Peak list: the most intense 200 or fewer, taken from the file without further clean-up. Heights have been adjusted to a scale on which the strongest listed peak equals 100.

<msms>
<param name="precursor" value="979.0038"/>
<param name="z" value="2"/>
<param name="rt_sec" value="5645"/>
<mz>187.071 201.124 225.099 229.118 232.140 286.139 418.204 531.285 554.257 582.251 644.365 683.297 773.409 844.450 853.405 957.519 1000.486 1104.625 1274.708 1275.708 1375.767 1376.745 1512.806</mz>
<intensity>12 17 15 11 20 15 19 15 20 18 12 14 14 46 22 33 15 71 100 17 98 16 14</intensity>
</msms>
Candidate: VEESHTGLFLAEILGEGR
Certainty: 99%
Modifications: none
Molecular formula: C86H137N23O29
Monoisotopic mass: 1955.9953 Da
Precursor error: -1.1 ppm
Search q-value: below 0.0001
Annotated peaks: [(187.07, "internal-GE"), (201.12, "a2"), (225.10, "internal-SH"), (229.12, "b2"), (232.14, "y2"), (418.20, "y4"), (531.29, "y5"), (554.26, "a5"), (582.25, "b5"), (644.37, "y6"), (683.30, "b6"), (773.41, "y7"), (844.45, "y8"), (853.41, "b8"), (957.52, "y9"), (1000.49, "b9"), (1104.63, "y10"), (1274.71, "y12"), (1275.71, "y12 isotope"), (1375.77, "y13"), (1512.81, "y14")]

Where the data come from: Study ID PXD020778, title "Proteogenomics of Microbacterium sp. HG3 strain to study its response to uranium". Biological source: Microbacterium sp. Sample details: strain: HG3. Digestion protease: trypsin. Instrument of acquisition: Q Exactive HF.